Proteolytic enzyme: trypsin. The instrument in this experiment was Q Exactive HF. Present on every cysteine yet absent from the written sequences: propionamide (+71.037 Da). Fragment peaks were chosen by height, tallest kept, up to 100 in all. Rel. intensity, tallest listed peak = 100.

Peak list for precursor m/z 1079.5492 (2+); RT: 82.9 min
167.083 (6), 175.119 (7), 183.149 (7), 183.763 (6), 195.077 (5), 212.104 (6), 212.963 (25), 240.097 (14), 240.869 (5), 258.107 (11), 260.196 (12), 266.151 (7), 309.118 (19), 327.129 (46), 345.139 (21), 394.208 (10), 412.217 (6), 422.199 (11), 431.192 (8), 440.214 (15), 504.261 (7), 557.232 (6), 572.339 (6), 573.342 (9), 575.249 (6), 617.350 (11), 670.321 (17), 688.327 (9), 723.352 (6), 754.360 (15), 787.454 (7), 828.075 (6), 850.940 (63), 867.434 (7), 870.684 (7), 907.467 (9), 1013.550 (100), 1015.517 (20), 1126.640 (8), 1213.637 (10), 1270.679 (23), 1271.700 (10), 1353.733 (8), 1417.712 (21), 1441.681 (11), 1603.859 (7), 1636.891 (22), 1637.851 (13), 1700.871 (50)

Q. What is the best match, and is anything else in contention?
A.
  EQSLPSVM[+15.9949]GSIPEGILEDIK - 99%

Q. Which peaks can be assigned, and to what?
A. 260.196 is y2 | 504.261 is y4 | 617.350 is y5 | 787.454 is y7 | 1013.550 is y9 | 1126.640 is y10 | 1270.679 is y12 | 1417.712 is y13 | 1700.871 is y16 | 850.940 is y16++ | 907.467 is y17++ | 258.107 is b2 | 345.139 is b3 | 240.097 is b2-H2O | 327.129 is b3-H2O | 440.214 is b4-H2O | 431.192 is int PSVM[+15.9949] | 575.249 is int PSVM[+15.9949]GS